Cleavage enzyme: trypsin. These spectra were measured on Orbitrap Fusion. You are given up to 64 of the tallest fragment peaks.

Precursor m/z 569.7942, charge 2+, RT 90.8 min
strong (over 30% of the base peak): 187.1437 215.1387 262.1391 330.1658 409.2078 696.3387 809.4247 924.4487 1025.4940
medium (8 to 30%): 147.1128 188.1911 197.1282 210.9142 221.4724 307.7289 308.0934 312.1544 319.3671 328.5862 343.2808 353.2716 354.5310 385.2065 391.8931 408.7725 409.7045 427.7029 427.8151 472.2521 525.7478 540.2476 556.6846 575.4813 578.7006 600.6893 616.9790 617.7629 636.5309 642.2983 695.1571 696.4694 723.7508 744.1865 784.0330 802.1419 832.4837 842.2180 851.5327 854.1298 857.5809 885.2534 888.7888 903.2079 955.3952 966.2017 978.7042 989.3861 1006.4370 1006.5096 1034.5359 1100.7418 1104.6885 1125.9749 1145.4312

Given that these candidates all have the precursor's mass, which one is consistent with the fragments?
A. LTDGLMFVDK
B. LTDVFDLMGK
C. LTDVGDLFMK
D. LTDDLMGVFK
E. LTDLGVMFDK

E, namely LTDLGVMFDK.

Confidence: high
Peak annotations:
- 147.1128: y_1
- 262.1391: y_2
- 409.2078: y_3
- 540.2476: y_4
- 696.3387: y_6
- 809.4247: y_7
- 924.4487: y_8
- 1025.4940: y_9
- 215.1387: b_2
- 330.1658: b_3
- 197.1282: b_2-H2O
- 312.1544: b_3-H2O
- 187.1437: a_2
- 385.2065: internal DLGV